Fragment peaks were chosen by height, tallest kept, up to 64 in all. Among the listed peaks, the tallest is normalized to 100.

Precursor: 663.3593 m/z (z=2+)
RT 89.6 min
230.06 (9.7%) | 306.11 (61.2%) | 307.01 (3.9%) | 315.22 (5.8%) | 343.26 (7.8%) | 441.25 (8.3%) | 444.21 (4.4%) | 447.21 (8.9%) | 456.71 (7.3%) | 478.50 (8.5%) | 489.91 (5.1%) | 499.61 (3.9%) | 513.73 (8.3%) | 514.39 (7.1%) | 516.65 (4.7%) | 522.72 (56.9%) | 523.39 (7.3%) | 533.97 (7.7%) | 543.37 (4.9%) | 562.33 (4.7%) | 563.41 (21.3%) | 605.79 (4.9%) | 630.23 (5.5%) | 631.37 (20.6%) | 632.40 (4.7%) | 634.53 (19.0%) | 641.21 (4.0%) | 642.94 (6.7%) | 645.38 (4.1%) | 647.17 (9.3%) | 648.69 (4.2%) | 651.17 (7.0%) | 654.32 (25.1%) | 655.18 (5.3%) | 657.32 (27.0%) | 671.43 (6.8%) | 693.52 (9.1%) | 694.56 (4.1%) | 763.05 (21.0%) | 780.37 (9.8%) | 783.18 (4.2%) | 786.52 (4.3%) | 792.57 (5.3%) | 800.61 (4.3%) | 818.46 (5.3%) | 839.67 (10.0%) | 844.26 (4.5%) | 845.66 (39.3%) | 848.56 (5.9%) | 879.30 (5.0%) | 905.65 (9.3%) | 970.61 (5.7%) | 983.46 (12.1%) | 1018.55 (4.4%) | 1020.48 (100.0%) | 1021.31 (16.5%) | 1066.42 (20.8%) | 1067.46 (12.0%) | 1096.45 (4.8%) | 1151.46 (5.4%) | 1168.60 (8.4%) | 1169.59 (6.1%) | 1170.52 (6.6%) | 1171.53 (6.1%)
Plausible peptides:
#1 [+229.1629]-ITVQFSDMR: 99%
PTMs: a TMT 6/10/11-plex tag on the N-terminus
Theoretical neutral mass: 1324.7012 Da
Bonds covered: 8 of 8
Ion assignments:
306.11 → y2 +MR
783.18 → y6
983.46 → y8 +TV
343.26 → b1 +[+229.1629]-I
444.21 → b2 +T
543.37 → b3 +V
671.43 → b4 +Q
818.46 → b5 +F
905.65 → b6 +S
1020.48 → b7 +D
1151.46 → b8 +M
800.61 → b5-H2O
315.22 → a1
1021.31 → b7 isotope

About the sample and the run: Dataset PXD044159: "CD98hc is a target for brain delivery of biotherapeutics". The sample analysed here came from Homo sapiens. The digesting enzyme was trypsin. MS2 spectra: CID, acquired on Orbitrap Fusion. The fragment scans are low resolution (about ±0.5 m/z).